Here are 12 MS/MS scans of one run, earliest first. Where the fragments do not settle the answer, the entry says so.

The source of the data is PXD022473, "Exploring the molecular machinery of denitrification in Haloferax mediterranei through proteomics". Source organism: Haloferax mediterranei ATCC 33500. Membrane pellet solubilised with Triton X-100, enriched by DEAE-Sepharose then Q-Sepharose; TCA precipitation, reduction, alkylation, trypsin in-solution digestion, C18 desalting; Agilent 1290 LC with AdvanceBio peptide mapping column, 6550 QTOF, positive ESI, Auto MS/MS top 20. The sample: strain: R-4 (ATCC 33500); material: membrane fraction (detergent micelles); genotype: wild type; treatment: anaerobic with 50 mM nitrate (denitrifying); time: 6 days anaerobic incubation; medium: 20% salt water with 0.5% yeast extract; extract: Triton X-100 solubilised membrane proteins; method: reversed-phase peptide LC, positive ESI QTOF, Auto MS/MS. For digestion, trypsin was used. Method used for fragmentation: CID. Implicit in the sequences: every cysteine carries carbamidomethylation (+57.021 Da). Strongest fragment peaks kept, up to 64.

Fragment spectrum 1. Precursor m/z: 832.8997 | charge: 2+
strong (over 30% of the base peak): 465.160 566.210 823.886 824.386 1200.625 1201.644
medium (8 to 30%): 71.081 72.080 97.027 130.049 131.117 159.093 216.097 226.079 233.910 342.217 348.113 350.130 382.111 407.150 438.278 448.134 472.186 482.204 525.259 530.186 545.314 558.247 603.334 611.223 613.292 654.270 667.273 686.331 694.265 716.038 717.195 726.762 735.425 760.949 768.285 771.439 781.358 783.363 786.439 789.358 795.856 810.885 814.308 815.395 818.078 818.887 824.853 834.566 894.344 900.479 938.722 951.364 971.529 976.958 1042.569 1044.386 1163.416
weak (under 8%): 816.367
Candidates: no peptide assigned
Neutral mass: 1663.785 Da

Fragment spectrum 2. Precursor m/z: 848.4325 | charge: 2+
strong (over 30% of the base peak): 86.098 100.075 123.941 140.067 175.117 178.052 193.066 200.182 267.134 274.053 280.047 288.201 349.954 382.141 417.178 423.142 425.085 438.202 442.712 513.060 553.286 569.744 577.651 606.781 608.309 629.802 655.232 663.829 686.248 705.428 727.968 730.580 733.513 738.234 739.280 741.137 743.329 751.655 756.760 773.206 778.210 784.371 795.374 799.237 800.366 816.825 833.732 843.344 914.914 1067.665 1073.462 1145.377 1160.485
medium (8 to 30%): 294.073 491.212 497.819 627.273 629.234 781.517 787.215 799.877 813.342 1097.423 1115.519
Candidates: none found
Neutral mass: 1694.850 Da

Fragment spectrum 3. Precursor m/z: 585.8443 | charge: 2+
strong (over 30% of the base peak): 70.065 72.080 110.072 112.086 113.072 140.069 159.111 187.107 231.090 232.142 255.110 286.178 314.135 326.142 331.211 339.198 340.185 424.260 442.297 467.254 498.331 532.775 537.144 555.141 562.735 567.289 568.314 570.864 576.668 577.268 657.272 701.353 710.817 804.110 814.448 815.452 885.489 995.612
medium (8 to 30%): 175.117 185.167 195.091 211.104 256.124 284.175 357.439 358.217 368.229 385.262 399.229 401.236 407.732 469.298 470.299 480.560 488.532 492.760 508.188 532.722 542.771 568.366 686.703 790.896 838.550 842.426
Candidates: none found
Neutral mass: 1169.674 Da

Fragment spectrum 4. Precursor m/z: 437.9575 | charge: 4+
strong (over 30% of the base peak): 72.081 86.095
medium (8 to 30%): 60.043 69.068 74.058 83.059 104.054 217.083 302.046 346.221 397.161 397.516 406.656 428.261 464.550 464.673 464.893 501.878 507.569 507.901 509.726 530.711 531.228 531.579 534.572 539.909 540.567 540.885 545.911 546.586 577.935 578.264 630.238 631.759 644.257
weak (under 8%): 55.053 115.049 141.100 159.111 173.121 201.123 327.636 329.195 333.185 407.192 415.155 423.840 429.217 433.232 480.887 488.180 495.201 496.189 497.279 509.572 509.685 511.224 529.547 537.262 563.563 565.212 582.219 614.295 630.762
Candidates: unassigned
Neutral mass: 1747.801 Da

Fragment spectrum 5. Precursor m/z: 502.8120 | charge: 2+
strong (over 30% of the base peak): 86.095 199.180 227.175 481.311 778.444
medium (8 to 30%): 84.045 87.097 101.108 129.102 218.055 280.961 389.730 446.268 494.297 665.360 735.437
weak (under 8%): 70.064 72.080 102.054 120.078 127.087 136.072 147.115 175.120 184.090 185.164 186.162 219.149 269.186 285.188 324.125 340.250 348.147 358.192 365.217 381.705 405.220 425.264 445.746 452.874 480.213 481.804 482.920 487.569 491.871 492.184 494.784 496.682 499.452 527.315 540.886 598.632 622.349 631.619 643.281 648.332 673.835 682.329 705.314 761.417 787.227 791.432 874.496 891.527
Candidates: unknown
Neutral mass: 1003.609 Da

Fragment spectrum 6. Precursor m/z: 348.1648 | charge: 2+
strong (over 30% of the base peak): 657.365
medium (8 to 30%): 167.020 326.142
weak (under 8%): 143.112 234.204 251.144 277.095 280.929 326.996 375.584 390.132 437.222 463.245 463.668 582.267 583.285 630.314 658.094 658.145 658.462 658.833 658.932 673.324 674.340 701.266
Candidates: unknown
Neutral mass: 694.315 Da

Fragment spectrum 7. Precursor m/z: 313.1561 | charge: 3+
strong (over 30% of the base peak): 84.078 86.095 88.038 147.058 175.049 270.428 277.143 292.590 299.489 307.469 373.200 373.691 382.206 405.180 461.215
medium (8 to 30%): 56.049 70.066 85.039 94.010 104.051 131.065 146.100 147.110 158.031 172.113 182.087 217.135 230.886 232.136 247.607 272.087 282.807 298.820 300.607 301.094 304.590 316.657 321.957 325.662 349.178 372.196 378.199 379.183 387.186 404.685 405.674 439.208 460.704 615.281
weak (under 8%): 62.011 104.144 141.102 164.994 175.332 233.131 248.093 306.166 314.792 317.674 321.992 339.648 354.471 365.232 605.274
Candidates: unidentified
Neutral mass: 936.446 Da

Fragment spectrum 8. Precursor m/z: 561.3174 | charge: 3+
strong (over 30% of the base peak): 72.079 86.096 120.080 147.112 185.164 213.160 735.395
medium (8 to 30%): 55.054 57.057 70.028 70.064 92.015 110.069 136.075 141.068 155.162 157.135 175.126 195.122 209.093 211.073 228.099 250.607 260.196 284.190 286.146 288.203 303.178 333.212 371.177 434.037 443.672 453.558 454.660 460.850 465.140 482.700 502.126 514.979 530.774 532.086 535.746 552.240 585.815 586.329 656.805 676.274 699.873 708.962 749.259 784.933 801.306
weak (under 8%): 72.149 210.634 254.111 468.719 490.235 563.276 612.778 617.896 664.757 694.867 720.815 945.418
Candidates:
1) LVADLPGVDKDAIDLK | 60%
2) something else | 40%
Neutral mass: 1680.930 Da
Marked peaks:
70.064,imm P
72.079,imm V
86.096,imm L/I
147.112,y_1
185.164,a_2
213.160,b_2
260.196,y_2
585.815,y_11^2
699.873,y_13^2
735.395,y_14^2
784.933,y_15^2

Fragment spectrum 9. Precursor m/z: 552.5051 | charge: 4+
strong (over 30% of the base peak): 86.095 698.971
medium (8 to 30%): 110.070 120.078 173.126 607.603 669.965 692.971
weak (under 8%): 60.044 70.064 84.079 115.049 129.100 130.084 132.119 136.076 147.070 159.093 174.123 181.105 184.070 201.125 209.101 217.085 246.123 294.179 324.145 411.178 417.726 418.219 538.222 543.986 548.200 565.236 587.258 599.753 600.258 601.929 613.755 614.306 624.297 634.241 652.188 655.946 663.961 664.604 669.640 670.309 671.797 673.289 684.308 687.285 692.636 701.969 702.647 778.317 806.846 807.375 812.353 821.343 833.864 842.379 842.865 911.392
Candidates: unidentified
Neutral mass: 2205.991 Da

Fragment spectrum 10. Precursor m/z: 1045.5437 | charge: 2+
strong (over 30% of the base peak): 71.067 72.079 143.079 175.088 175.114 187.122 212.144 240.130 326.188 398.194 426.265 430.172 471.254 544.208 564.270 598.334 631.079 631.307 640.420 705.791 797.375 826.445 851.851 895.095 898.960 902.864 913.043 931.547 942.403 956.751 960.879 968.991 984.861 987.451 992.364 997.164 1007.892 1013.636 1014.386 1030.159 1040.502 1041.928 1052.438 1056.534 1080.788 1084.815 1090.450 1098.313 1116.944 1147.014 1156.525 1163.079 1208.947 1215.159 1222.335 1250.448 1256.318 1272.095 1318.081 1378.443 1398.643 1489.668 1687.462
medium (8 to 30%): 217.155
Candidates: none found
Neutral mass: 2089.073 Da

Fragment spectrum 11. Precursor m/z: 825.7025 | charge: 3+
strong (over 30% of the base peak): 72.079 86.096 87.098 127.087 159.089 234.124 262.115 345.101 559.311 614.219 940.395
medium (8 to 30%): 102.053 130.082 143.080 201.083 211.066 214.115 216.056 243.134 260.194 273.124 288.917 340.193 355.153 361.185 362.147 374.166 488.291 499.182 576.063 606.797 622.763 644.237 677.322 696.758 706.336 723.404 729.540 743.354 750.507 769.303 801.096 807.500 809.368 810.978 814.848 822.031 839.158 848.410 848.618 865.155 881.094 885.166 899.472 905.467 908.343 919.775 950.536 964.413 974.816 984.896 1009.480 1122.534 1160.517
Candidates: unidentified
Neutral mass: 2474.086 Da

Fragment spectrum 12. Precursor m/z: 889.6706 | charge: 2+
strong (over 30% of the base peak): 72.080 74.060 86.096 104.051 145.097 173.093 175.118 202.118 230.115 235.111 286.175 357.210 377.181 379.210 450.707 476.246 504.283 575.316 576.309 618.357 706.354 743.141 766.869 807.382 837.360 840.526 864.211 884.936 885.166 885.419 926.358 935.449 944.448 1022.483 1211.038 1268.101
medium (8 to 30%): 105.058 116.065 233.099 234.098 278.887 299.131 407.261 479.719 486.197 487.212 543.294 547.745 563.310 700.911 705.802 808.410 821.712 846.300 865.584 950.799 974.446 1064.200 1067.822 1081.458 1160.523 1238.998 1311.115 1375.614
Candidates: not identified
Neutral mass: 1777.327 Da